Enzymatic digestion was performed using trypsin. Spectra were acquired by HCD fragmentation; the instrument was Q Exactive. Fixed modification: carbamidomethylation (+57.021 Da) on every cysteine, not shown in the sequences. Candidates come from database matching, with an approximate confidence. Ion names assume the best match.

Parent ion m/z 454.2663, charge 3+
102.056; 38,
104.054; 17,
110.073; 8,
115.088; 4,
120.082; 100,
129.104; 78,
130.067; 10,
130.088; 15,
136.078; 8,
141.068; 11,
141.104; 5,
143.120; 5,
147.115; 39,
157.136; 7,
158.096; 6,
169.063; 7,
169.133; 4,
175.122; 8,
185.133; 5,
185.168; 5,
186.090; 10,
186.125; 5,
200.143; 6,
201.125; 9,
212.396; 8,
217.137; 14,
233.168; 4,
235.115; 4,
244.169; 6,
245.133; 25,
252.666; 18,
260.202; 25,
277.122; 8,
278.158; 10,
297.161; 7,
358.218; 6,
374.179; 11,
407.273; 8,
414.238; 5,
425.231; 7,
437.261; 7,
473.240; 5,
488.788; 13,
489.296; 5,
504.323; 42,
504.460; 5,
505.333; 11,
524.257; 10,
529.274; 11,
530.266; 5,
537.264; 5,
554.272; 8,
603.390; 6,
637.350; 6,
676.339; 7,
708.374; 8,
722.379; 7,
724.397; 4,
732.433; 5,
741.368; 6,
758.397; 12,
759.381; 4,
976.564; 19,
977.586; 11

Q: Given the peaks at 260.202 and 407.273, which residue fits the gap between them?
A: Difference 147.071, in line with phenylalanine (F) (residue mass 147.068).

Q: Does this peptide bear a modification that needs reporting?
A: No, nothing to report.

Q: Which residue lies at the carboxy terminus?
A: Lysine [K].

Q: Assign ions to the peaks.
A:
ion	m/z
imm E	102.056
imm F	120.082
y(1)-H2O	129.104
y(1)-NH3	130.088
y(1)	147.115
a(2)	158.096
b(2)-NH3	169.063
b(2)	186.090
int. AK	200.143
int. PF-CO	217.137
int. PF	245.133
y(4)++	252.666
y(2)	260.202
int. FE	277.122
int. PFL	358.218
int. PFE	374.179
y(3)	407.273
y(8)++	488.788
y(4)	504.323
y(5)	603.390
y(6)	732.433
b(7)-NH3	741.368
b(7)	758.397
y(8)	976.564

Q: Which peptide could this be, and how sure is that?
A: ANAKPFEVPFLK (near certain, 99%)

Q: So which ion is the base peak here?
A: At m/z 120.082: imm F, corresponding to the immonium ion of phenylalanine.